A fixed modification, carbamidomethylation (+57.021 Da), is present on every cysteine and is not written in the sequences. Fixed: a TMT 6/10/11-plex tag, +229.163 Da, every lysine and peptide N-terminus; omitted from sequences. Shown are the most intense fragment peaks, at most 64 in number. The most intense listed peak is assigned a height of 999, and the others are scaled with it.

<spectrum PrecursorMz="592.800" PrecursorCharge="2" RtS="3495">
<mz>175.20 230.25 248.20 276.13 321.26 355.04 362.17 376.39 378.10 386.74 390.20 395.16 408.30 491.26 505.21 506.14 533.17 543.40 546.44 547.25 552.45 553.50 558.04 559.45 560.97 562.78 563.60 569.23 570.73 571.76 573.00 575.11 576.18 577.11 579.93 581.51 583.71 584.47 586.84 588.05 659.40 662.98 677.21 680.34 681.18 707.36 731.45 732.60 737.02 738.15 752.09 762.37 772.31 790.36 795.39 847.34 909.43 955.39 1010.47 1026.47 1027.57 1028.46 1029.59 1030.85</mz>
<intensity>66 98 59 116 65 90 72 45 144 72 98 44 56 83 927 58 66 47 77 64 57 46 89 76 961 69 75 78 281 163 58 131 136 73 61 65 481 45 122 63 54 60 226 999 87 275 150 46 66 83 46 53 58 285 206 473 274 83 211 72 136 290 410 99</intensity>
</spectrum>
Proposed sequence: CDATLGYR [very strong]
Mods: only the fixed ones
Formula: C47[13C]4H82N13[15N]O16S
Share of listed intensity explained: 47%
Backbone bonds with an ion: 7 of 7
Stretches of unproven order: none
Peak assignments: y(6) = 680.34, b(2) = 505.21, p-H2O++ = 583.71, b(6) = 847.34, b(5) = 790.36, b(4) = 677.21, b(7) = 1010.47, y(7) = 795.39, y(3)-NH3 = 378.10, b(3) = 576.18, b(1) = 390.20, y(6) isotope = 681.18, y(4)-NH3 = 491.26, a(1) = 362.17, y(1) = 175.20, b(2) isotope = 506.14, b(5)-H2O = 772.31, b(4)-H2O = 659.40, a(5) = 762.37, y(3) = 395.16

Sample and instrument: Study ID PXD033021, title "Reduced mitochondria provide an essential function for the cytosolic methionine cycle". Taxon: Paratrimastix pyriformis. Conditions of this sample: material: cells; tmt channels: differential centrifugation subcellular fractions (LOPIT). The peptides result from digestion with trypsin. MS instrument: Orbitrap Fusion | fragmentation: CID. The fragment scans are low resolution (about ±0.5 m/z).